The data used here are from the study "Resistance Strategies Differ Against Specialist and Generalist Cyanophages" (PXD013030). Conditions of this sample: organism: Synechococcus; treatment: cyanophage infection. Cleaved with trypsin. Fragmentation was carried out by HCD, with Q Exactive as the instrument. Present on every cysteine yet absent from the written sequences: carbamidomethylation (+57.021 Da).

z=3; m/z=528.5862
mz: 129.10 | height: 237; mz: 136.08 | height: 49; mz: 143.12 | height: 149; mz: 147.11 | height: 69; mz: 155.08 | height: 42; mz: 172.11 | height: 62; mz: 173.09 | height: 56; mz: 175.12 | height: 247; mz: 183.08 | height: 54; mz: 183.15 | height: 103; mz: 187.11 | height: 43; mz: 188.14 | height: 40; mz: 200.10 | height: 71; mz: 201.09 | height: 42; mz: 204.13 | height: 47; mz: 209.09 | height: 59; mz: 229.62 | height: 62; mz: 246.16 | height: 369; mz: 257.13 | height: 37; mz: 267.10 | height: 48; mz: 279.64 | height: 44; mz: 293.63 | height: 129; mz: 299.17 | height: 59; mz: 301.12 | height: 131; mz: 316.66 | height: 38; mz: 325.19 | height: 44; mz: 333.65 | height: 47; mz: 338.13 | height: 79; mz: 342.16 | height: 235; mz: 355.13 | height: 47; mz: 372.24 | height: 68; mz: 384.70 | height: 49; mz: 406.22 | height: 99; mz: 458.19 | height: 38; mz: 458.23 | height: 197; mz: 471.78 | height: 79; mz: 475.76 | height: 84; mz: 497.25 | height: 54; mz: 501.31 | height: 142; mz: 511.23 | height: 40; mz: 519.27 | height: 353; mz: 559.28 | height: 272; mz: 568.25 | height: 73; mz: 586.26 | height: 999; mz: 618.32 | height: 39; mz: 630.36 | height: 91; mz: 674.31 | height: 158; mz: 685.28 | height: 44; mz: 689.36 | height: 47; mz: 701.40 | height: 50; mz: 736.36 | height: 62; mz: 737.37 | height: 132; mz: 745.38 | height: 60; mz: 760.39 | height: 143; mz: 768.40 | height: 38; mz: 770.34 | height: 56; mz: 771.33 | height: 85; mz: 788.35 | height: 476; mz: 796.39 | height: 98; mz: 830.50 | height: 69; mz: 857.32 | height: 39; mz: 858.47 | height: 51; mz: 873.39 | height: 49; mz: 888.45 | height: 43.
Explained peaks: y1 +R (175.12), y2 +A (246.16), y4 +PD (458.23), y4++ (229.62), y5 +T (559.28), y6 +D (674.31), y7 +N (788.35), b5 (586.26), b5++ (293.63), b6++ +P (342.16), b7 +L (796.39), y7-H2O (770.34), y7-NH3 (771.33), b5-H2O (568.25), b6-NH3++ (333.65), a7 (768.40), internal-PLN (325.19)
Top candidate: ERGDQPLNDTPDAR
Estimated confidence: 0.99
Matched intensity: 50%; Cleavages seen: 8 of 13; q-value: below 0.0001; Measured neutral mass: 1582.737 Da; Residues whose order the peaks leave open: E1-Q5, P11-D12